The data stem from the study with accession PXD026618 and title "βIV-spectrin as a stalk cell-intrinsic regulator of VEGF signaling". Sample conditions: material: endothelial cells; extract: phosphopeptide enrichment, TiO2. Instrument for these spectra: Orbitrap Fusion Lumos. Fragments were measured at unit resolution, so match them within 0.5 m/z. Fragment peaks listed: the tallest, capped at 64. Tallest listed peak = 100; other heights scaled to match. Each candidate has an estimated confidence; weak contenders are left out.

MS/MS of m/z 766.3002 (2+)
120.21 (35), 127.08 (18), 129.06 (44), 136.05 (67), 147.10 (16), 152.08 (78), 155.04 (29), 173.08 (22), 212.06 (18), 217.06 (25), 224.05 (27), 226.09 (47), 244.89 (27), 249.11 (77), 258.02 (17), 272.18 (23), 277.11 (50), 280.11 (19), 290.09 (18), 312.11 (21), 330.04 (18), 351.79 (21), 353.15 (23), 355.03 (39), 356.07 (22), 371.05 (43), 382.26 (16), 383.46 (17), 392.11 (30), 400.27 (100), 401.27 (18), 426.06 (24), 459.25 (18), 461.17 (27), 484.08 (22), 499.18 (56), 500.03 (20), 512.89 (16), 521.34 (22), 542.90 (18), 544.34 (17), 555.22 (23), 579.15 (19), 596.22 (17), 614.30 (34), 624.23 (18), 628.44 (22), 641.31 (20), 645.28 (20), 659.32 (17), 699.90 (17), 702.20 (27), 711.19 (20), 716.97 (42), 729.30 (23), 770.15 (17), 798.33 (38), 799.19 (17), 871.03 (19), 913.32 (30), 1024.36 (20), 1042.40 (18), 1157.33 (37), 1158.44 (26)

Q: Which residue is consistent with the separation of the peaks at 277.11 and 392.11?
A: That is a gap of 115.00, so it matches aspartate (D) (residue mass 115.03).

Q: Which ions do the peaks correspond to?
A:
mz,ion
400.27,y3
249.11,a2
499.18,y4
277.11,b2
129.06,y1-18
716.97,precursor-98^2
798.33,y7-98
1157.33,y10-98
614.30,y5
392.11,b3
913.32,y8-98
1158.44,y10-98 M+1
729.30,y6
628.44,y10^2
500.03,y4 M+1
1042.40,y9-98
401.27,y3 M+1
799.19,y7-98 M+1
147.10,y1
382.26,y3-18

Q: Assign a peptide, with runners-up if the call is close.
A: FEDEDS(+79.97)DDVPRK, high

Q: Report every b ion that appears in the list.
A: b2 and b3.

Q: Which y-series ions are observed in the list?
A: y1, y3, y4, y5, y6 and y10.

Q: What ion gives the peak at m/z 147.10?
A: m/z 147.10 is y1: the last residue (K), charge 1+.